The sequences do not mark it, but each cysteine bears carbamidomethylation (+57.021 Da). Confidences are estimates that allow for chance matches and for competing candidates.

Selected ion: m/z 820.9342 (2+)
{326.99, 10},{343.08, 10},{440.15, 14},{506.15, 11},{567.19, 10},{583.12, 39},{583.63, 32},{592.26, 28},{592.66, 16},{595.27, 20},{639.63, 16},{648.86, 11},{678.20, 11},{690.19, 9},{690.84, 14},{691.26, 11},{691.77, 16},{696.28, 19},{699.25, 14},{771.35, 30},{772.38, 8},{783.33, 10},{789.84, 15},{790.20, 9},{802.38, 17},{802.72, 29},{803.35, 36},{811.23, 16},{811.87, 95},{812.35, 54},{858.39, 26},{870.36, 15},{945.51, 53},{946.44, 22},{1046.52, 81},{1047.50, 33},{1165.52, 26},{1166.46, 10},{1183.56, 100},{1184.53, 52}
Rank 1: SGVTIHTSSPVVATER - confident
Modifications: none; Formula: C69H117N21O25; Intensity explained: 66%; Backbone bonds with an ion: 8 of 15; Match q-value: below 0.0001; From protein: FAD-binding oxidoreductase (HLI17_05890, A0A7Y2R1Y6); Measured neutral mass: 1639.854 Da; Order not fixed by the main ion series: S1-V3, P10-V12, A13-R16
Fragment annotation:
440.15,b5-H2O
567.19,a6
592.26,y11++
595.27,b6
648.86,y12++
678.20,b7-H2O
696.28,b7
699.25,y13++
771.35,y7
772.38,y7 isotope
783.33,b8
811.87,prec-H2O++
858.39,y8
870.36,b9
945.51,y9
946.44,y9 isotope
1046.52,y10
1047.50,y10 isotope
1165.52,b12
1166.46,b12 isotope
1183.56,y11
1184.53,y11 isotope

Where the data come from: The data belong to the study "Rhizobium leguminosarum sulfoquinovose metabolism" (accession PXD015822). Sample source (organism): Rhizobium cf. leguminosarum. Sample details: material: whole cell lysate; treatment: sulfoquinovose. The proteins were cleaved with trypsin. Run on LTQ Orbitrap Elite, fragmented with CID. Fragment tolerance: 0.5 m/z.